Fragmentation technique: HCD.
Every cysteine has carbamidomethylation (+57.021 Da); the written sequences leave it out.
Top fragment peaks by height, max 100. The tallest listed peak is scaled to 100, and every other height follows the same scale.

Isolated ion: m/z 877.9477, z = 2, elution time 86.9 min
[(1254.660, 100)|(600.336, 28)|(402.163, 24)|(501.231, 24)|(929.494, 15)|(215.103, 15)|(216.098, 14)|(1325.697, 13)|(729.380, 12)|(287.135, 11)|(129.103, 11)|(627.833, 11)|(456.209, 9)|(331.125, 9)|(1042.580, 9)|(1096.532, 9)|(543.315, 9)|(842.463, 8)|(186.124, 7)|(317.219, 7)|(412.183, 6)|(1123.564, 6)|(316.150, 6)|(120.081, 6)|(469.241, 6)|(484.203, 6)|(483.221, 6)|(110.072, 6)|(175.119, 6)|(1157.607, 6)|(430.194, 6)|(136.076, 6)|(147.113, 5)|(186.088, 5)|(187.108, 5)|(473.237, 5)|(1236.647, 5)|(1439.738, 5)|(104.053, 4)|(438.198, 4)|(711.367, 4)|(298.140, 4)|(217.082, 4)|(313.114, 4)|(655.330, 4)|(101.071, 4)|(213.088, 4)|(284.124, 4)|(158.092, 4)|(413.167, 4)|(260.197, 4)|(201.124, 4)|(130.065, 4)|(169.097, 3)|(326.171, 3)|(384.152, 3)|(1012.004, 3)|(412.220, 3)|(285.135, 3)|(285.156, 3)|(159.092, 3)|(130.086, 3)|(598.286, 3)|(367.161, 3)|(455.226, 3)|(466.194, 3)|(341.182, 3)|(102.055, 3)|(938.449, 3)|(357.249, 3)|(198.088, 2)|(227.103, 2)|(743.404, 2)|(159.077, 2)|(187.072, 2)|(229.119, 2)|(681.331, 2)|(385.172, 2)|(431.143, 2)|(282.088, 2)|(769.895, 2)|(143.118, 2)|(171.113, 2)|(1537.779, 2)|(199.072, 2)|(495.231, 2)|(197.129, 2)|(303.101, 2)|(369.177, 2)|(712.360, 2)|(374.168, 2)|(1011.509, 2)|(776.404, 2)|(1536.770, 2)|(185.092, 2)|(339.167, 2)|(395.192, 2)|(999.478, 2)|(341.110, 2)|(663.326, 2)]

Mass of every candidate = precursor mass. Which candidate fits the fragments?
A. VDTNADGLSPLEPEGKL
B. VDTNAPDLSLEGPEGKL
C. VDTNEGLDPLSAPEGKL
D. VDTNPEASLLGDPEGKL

Which one? B, VDTNAPDLSLEGPEGKL. In terms of matched b and y ions, the counts are 11 for A, 18 for B, 8 for C and 8 for D.

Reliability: firm
Annotation: imm E = 102.055, int(NA-CO) = 158.092, int(EG-CO) = 159.077, int(AP) = 169.097, int(PD-CO) = 185.092, int(NA) = 186.088, int(GK) = 186.124, int(EG) = 187.072, a2+ = 187.108, int(TN-H2O) = 198.088, int(DT-H2O) = 199.072, int(LS) = 201.124, int(PD) = 213.088, b2+ = 215.103, int(TN) = 216.098, int(DT) = 217.082, int(PE) = 227.103, int(DL) = 229.119, y2+ = 260.197, int(APD) = 284.124, int(TNA) = 287.135, b3-H2O+ = 298.140, int(DTN-H2O) = 313.114, b3+ = 316.150, y3+ = 317.219, int(PDL) = 326.171, int(DTN) = 331.125, int(DTNA) = 402.163, b4-H2O+ = 412.183, int(PEGK) = 412.220, b4-NH3+ = 413.167, b4+ = 430.194, a5+ = 473.237, b5-H2O+ = 483.221, b5-NH3+ = 484.203, b5+ = 501.231, y5+ = 543.315, b6+ = 598.286, y6+ = 600.336, y12++ = 627.833, int(PDLSLE) = 655.330, y7-H2O+ = 711.367, y7+ = 729.380, y8+ = 842.463, y9+ = 929.494, y10+ = 1042.580, y11+ = 1157.607, y12-H2O+ = 1236.647, y12+ = 1254.660, y13+ = 1325.697, y14+ = 1439.738